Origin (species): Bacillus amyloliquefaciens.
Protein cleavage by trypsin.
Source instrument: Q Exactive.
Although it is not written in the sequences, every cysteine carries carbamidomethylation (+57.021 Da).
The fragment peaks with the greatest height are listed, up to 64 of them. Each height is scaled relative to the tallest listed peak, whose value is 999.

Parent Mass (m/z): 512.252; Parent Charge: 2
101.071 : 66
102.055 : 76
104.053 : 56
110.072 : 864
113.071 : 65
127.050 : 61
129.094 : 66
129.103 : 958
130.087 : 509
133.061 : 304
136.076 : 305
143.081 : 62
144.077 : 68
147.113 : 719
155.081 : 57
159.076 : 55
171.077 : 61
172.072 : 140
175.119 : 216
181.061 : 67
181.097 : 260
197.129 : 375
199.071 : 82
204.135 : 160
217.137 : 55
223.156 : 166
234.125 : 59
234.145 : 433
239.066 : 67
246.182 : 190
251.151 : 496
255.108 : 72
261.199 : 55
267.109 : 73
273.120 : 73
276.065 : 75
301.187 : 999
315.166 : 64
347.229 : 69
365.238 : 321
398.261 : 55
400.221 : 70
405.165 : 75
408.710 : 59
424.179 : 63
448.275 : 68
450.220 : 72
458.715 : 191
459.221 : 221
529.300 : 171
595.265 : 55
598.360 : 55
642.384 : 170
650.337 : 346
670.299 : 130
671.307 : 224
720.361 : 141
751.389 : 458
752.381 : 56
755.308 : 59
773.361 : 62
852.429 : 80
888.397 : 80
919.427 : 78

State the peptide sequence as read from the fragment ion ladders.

The precursor ion (m/z 512.252, charge 2+) has a neutral mass of 1022.489 Da.

We read the y series from the C-terminus, starting from water plus a proton (19.018):
y1 147.113: +128.095 = K
y2 234.145: +87.032 = S
y3 347.229: +113.084 = L/I
y4 448.275: +101.046 = T
y6 650.337: +202.062 = a mass that would fit A + M, or D + S
y7 751.389: +101.052 = T
y8 852.429: +101.040 = T
Between the last y ion and the whole peptide (MH+): 171.07 = a mass that would fit G + N

b series | from N-terminus | start H+ (1.007):
b2 172.072: +171.065 = a mass that would fit G + N
b3 273.120: +101.048 = T

So far the sequence reads (171.065 Da)TT(202.062 Da)TLSK, with masses in place of the unread parts. L = Leu or Ile.

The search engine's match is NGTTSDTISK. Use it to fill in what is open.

NG weighs 171.064, for the gap of 171.065.
SD weighs 202.059, for the gap of 202.062.
Calculated mass 1022.488 Da; observed 1022.489 Da.

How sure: 0.99
Assigned peaks:
129.103	y1-H2O
130.087	y1-NH3
144.077	a2
147.113	y1
172.072	b2
234.145	y2
255.108	b3-H2O
273.120	b3
347.229	y3
405.165	internal TTSD
448.275	y4
650.337	y6
751.389	y7
852.429	y8